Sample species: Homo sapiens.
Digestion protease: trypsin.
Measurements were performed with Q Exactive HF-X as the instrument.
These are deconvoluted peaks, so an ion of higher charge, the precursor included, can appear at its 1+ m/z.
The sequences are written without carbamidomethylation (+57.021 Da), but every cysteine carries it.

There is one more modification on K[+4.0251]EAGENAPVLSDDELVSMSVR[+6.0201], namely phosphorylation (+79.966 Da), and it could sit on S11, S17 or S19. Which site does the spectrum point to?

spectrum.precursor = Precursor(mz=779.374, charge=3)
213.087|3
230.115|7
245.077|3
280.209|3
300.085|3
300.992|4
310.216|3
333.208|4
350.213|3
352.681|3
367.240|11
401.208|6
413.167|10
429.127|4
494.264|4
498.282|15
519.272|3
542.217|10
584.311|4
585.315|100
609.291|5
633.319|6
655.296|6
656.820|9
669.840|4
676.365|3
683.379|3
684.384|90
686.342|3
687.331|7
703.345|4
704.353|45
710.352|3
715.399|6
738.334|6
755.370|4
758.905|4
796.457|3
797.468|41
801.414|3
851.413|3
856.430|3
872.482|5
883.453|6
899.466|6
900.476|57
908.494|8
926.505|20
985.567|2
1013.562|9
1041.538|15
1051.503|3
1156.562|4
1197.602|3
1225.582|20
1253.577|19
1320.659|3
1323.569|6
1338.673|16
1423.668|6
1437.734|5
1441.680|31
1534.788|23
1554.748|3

Ion evidence (y5 at 585.315, y6 at 684.384 and y7 at 797.468) fits S11, not S17. When tested against y5 at 585.315, y6 at 684.384 and y7 at 797.468, the placement at S11 holds and the placement at S19 does not. S11 carries the modification: K[+4.0251]EAGENAPVLS[+79.9663]DDELVSMSVR[+6.0201].

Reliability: 99%
Peaks accounted for: 585.315 -> y5; 684.384 -> y6; 900.476 -> b9; 704.353 -> b7; 797.468 -> y7; 1441.680 -> b14-H3PO4; 1534.788 -> y14-H3PO4; 1225.582 -> y11-H3PO4; 926.505 -> y8; 1338.673 -> y12-H3PO4; 498.282 -> y4; 1041.538 -> y9; 367.240 -> y3; 656.820 -> b13-H3PO4^2+; 1013.562 -> b10; 908.494 -> y8-H2O; 687.331 -> b7-NH3; 883.453 -> b9-NH3; 1323.569 -> y11; 633.319 -> b6; 401.208 -> b8^2+; 872.482 -> a9; 1437.734 -> y13-H3PO4; 669.840 -> y12-H3PO4^2+; 1156.562 -> y10; 333.208 -> b3; 686.342 -> b7-H2O; 352.681 -> b7^2+; 801.414 -> b8; 245.077 -> internal DE; 280.209 -> y2; 1197.602 -> b12-H3PO4; 519.272 -> b5; 310.216 -> internal PVL; 350.213 -> y3-NH3; 985.567 -> a10